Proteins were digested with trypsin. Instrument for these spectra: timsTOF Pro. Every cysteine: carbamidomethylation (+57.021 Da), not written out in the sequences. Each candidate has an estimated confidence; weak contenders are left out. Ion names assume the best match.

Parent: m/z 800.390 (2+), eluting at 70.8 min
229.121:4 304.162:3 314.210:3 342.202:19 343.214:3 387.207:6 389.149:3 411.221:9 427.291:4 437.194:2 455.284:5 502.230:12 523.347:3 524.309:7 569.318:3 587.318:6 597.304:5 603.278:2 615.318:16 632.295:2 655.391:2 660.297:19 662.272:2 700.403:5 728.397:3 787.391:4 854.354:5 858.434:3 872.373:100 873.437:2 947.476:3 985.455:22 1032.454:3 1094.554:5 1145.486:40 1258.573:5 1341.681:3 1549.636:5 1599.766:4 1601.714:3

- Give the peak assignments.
  229.121,b2
304.162,y2
314.210,a3
342.202,b3
387.207,int LIC
427.291,a4
455.284,b4
502.230,int DLIC
587.318,a5
597.304,b5-H2O
603.278,y5
615.318,b5
660.297,y6
700.403,a6
728.397,b6
854.354,y8-H2O
872.373,y8
985.455,y9
1145.486,y10
1258.573,y11
1599.766,parent

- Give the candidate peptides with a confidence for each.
  IDLICLPDGSPDER (confident)

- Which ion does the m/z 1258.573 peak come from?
  It is y11 at m/z 1258.573: the last 11 residues (ICLPDGSPDER), charge 1+.